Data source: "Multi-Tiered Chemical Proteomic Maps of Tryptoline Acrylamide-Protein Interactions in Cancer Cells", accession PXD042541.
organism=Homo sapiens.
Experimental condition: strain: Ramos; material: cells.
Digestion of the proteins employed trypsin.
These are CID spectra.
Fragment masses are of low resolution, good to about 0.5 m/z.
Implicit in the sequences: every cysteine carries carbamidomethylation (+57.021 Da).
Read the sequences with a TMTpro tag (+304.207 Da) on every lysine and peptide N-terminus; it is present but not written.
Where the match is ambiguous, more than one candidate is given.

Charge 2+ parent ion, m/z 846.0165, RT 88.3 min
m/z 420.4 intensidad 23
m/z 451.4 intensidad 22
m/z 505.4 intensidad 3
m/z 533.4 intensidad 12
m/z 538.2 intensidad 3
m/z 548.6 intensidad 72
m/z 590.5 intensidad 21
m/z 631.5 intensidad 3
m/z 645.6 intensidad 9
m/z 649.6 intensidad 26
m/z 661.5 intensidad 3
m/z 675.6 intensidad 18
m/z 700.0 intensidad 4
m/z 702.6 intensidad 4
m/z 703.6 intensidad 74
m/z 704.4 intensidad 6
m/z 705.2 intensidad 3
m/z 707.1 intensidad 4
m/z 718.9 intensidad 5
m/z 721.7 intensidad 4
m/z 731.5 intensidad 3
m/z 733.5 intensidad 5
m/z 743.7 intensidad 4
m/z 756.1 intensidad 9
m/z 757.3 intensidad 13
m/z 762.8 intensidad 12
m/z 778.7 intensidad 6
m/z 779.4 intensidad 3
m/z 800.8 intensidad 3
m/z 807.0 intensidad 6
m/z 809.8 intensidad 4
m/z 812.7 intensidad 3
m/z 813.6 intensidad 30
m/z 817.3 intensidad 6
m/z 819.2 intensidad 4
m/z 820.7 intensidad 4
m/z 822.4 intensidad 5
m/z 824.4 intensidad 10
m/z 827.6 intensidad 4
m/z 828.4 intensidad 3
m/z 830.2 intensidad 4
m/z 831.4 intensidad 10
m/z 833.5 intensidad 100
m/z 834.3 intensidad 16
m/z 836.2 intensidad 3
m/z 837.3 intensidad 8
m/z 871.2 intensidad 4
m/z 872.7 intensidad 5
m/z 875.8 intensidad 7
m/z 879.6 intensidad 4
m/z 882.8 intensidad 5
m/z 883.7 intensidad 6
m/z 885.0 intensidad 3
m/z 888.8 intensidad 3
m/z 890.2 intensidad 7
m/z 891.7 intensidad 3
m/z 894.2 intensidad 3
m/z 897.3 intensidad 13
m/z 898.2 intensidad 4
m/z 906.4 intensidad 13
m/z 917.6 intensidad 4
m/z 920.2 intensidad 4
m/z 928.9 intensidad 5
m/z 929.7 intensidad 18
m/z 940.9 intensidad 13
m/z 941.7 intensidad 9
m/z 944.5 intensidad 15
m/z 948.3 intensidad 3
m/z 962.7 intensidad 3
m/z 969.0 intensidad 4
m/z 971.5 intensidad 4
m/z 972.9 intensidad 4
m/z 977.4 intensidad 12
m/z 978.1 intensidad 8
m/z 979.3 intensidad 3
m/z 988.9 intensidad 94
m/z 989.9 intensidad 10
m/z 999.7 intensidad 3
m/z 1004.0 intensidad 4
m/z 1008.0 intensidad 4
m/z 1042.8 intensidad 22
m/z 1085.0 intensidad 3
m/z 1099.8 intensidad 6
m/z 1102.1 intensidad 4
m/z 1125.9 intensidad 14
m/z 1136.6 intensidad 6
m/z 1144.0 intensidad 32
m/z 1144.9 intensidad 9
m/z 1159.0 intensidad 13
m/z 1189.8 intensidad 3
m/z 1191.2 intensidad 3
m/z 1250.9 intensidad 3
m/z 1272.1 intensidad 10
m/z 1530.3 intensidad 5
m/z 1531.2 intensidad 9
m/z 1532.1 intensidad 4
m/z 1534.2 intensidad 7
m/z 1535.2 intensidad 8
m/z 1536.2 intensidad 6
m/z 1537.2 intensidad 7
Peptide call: DIGLPEITPK (prob. 99%)
Modified residues: only the fixed ones
Precursor error: +1.3 ppm
Share of listed intensity explained: 46%
Protein match: Nuclear receptor coactivator 2 (NCOA2, Q15596)
Protein's organism: Homo sapiens
Precursor neutral mass: 1690.018 Da
Order taken from the database: none
Interpreted peaks: 420.4 is b1, 451.4 is y1, 533.4 is b2, 548.6 is y2, 590.5 is b3, 631.5 is y3-H2O, 649.6 is y3, 675.6 is a4, 703.6 is b4, 704.4 is b4 M+1, 762.8 is y4, 891.7 is y5, 929.7 is b6, 988.9 is y6, 989.9 is y6 M+1, 1042.8 is b7, 1144.0 is b8, 1144.9 is b8 M+1, 1159.0 is y8, 1272.1 is y9